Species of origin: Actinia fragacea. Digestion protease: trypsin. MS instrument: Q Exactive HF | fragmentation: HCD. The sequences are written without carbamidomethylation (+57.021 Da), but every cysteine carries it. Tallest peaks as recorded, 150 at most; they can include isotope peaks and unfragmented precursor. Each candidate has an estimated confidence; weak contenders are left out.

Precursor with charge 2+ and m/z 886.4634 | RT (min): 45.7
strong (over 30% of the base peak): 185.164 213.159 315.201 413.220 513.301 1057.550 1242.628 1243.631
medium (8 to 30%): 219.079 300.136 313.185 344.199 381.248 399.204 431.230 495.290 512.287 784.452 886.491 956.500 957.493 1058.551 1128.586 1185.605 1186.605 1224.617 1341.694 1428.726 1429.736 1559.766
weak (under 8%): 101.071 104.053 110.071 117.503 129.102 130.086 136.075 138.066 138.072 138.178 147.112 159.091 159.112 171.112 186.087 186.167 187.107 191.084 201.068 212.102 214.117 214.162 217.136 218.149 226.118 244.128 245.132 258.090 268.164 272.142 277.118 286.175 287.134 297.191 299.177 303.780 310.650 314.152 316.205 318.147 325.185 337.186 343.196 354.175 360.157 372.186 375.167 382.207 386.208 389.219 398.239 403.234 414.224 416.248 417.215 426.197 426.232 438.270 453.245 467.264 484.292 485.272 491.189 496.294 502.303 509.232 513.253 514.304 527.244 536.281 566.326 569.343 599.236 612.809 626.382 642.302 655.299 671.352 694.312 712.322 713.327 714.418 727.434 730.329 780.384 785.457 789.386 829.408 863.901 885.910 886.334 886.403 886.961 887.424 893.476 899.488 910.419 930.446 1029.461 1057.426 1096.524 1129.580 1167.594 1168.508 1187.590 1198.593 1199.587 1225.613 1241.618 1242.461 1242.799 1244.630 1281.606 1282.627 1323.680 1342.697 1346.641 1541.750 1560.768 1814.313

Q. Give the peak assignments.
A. 147.112 [y1 +K], 218.149 [y2 +A], 315.201 [y3 +P], 416.248 [y4 +T], 513.301 [y5 +P], 626.382 [y6 +L], 727.434 [y7 +T], 784.452 [y8 +G], 956.500 [y10 +GD], 1057.550 [y11 +T], 1128.586 [y12 +A], 1185.605 [y13 +G], 1242.628 [y14 +G], 1341.694 [y15 +V], 671.352 [y15 2+], 1428.726 [y16 +S], 1559.766 [y17 +M], 780.384 [y17 2+], 213.159 [b2 +VI], 344.199 [b3 +M], 431.230 [b4 +S], 129.102 [y1-H2O], 130.086 [y1-NH3], 297.191 [y3-H2O], 398.239 [y4-H2O], 495.290 [y5-H2O], 1167.594 [y13-H2O], 1224.617 [y14-H2O], 612.809 [y14-H2O 2+], 1323.680 [y15-H2O], 1541.750 [y17-H2O], 413.220 [b4-H2O], 512.287 [b5-H2O], 1241.618 [b14-H2O], 185.164 [a2], 403.234 [a4], 159.112 [int. SV-CO], 186.087 [int. GGA], 187.107 [int. SV], 191.084 [int. MS-CO], 201.068 [int. MS-H2O], 214.117 [int. VGG], 217.136 [int. IM-CO], 219.079 [int. MS], 226.118 [int. SVG-H2O], 244.128 [int. SVG], 245.132 [int. IM], 287.134 [int. GGAT], 300.136 [int. MSV-H2O], 318.147 [int. MSV], 375.167 [int. MSVG], 104.053 [immonium M], 186.167 [a2 13C], 214.162 [b2 13C], 316.205 [y3 13C], 414.224 [b4-H2O 13C], 496.294 [y5-H2O 13C], 514.304 [y5 13C], 785.457 [y8 13C], 1058.551 [y11 13C], 1129.580 [y12 13C], 1186.605 [y13 13C], 1225.613 [y14-H2O 13C], 1243.631 [y14 13C], 1244.630 [y14 13C2], 1342.697 [y15 13C], 1429.736 [y16 13C], 1560.768 [y17 13C]

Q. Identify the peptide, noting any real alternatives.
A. VIMSVGGATGDGTLPTPAK
Reliability: 0.99

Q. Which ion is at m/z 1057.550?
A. mz=1057.550; ion=y11; description=the last 11 residues (TGDGTLPTPAK), charge 1+